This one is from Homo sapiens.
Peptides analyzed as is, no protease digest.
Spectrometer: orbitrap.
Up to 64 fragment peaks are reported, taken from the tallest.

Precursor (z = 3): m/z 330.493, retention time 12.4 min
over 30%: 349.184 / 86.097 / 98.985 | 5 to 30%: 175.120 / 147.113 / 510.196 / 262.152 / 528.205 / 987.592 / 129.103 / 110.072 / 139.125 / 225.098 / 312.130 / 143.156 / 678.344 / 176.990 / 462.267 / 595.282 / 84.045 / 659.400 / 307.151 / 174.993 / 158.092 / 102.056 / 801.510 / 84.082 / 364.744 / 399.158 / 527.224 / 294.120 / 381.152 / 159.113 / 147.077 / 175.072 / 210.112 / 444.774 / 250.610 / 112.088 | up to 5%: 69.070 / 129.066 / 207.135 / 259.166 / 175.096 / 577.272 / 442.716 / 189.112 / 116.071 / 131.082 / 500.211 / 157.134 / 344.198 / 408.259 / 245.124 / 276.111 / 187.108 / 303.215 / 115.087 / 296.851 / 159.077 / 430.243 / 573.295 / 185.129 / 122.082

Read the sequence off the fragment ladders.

The precursor ion at m/z 330.493 carries charge 3+, so its neutral mass is 988.457 Da.

Start at 19.018 (water plus a proton) and follow the y series from the C-terminus:
y1 175.120: +156.102 = R
y2 262.152: +87.032 = S
y3 349.184: +87.032 = S
y4 462.267: +113.083 = L/I
y6 678.344: +216.077 = a gap consistent with C + L/I, or D + T, or E + S
MH+ minus the last y ion: 311.12 = a gap, left open

b fragments, read from the N-terminus, starting with one proton (1.007):
b2 175.072: +174.065 = a gap consistent with A + C, or S + S
b3 312.130: +137.058 = H
b4 399.158: +87.028 = S
b5 528.205: +129.047 = E

That gives <174.065>HSELSSR; these steps do not settle the rest. Any L could be I.

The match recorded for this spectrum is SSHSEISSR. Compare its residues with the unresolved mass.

174.065 = SS (calculated 174.064)
The whole peptide comes to 988.457 Da, against 988.457 measured.

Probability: 0.99
Fragment ions: 175.120 is y1+, 262.152 is y2+, 349.184 is y3+, 175.096 is y3++, 462.267 is y4+, 678.344 is y6+, 175.072 is b2+, 312.130 is b3+, 399.158 is b4+, 528.205 is b5+, 158.092 is y1-NH3+, 245.124 is y2-NH3+, 573.295 is y5-H2O+, 442.716 is y8-H2O++, 294.120 is b3-H2O+, 381.152 is b4-H2O+, 510.196 is b5-H2O+, 147.077 is a2+, 500.211 is a5+, 225.098 is int. SH, 84.045 is immonium E-H2O, 86.097 is immonium L/I, 102.056 is immonium E, 110.072 is immonium H, 112.088 is immonium R-NH3